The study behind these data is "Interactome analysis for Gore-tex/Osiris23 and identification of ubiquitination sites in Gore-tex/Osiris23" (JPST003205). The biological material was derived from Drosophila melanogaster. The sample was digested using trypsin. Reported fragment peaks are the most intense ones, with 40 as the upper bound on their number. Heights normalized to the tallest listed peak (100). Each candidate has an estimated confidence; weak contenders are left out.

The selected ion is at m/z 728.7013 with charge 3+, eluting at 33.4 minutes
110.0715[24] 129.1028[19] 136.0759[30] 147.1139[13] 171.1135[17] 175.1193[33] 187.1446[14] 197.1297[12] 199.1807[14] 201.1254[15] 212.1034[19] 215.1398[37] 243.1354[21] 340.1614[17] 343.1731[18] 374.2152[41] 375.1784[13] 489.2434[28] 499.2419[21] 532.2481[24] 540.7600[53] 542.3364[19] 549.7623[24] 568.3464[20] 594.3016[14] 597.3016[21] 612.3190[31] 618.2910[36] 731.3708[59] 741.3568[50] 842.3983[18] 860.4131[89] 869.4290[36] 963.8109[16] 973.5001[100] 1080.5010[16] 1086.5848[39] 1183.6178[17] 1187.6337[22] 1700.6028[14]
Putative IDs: {"EGRPTAEQQTLIELEDQAR": 0.99}
Calculated mass: 2183.0818 Da
Backbone bonds with an ion: 12 of 18
Protein match: Staphylococcal nuclease domain-containing protein 1 (Tudor-SN, Q9W0S7)
Observed mass: 2183.082 Da
Marked peaks: 175.1193 y1, 374.2152 y3, 489.2434 y4, 618.2910 y5, 731.3708 y6, 860.4131 y7, 973.5001 y8, 1086.5848 y9, 1187.6337 y10, 343.1731 b3, 612.3190 b6, 741.3568 b7, 499.2419 b9^2+, 549.7623 b10^2+, 842.3983 y7-H2O, 212.1034 b4-NH3^2+, 594.3016 b6-H2O, 1080.5010 b10-H2O, 540.7600 b10-H2O^2+, 597.3016 b11-H2O^2+, 187.1446 int(TL-CO), 197.1297 int(TL-H2O), 215.1398 int(TL), 243.1354 int(IE)